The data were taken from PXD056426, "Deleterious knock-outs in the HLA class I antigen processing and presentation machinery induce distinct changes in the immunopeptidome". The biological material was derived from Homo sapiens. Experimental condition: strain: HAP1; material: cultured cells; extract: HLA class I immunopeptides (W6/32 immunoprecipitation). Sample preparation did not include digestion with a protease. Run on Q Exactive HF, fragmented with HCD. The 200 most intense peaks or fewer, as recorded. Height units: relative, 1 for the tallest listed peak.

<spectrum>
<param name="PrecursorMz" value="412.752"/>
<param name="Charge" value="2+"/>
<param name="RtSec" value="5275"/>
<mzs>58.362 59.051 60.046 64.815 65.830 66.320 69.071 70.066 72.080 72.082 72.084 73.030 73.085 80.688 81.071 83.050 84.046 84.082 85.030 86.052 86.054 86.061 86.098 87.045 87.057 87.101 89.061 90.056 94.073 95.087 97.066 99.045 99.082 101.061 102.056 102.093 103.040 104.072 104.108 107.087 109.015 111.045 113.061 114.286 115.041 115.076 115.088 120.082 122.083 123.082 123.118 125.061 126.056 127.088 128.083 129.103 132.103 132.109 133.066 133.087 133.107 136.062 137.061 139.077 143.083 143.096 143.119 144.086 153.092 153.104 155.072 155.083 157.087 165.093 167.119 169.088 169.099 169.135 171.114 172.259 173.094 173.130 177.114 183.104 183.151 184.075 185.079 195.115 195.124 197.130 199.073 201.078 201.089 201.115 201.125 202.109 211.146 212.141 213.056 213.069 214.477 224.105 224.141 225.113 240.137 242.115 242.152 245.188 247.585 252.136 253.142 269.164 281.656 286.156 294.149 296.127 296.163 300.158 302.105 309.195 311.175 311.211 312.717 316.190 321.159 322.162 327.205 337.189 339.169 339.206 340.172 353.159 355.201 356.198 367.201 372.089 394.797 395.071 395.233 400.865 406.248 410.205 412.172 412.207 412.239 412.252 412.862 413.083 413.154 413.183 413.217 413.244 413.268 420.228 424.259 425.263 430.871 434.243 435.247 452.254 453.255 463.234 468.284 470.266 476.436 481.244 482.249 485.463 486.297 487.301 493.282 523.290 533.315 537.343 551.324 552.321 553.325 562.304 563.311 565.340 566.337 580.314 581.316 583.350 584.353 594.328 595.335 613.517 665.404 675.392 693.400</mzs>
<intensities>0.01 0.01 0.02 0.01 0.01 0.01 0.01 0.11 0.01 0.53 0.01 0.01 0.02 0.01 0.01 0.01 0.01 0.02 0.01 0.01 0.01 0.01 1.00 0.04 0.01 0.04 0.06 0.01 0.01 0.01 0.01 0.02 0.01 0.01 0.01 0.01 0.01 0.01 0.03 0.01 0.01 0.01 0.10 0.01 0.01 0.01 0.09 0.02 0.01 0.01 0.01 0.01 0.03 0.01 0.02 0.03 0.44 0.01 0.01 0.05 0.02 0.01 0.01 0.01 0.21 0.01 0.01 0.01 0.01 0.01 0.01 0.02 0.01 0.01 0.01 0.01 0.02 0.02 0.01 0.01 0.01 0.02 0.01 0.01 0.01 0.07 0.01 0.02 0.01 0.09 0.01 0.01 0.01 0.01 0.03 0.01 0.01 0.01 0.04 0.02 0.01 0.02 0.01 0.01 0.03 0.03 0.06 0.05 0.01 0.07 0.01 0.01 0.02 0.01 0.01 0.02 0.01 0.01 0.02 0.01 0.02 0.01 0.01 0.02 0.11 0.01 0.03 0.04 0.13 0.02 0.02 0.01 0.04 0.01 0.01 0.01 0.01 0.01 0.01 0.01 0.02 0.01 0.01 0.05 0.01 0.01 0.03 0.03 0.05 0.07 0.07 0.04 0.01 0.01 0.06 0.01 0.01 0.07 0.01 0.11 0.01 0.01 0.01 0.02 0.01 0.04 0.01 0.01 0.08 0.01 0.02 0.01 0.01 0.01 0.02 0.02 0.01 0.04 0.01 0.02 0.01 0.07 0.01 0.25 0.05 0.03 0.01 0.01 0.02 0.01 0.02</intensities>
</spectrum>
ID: AAVPPGSLL - 98%
Modified residues: none; Molecular formula: C38H65N9O11; Calculated mass: 823.4804 Da; Share of listed intensity explained: 54%; Cleavages seen: 6 of 8; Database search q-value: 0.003; Neutral mass: 823.489 Da; Residues the ladder does not order: P5-G6
Ions assigned:
* 60.046 = imm(S)
* 70.066 = imm(P)
* 72.080 = imm(V)
* 86.098 = imm(L/I)
* 87.101 = imm(L/I) M+1
* 115.088 = a2
* 127.088 = PG-CO internal
* 132.103 = y1
* 143.083 = b2
* 143.119 = AV-CO internal
* 144.086 = b2 M+1
* 155.083 = PG internal
* 167.119 = PP-CO internal
* 169.135 = VP-CO internal
* 171.114 = AV internal
* 173.130 = SL-CO internal
* 195.115 = PP internal
* 197.130 = VP internal
* 201.125 = SL internal
* 224.105 = PGS-H2O internal
* 224.141 = b3-H2O
* 242.115 = PGS internal
* 242.152 = b3
* 245.188 = y2
* 252.136 = PPG internal
* 253.142 = PPG internal M+1
* 311.211 = a4
* 339.169 = PPGS internal
* 339.206 = b4
* 340.172 = PPGS internal M+1
* 355.201 = PGSL internal
* 452.254 = PPGSL internal
* 453.255 = PPGSL internal M+1
* 468.284 = y5-H2O
* 486.297 = y5
* 487.301 = y5 M+1
* 493.282 = b6
* 552.321 = a7
* 553.325 = a7 M+1
* 562.304 = b7-H2O
* 563.311 = b7-H2O M+1
* 565.340 = y6-H2O
* 580.314 = b7
* 581.316 = b7 M+1
* 583.350 = y6
* 584.353 = y6 M+1
* 665.404 = a8
* 675.392 = b8-H2O
* 693.400 = b8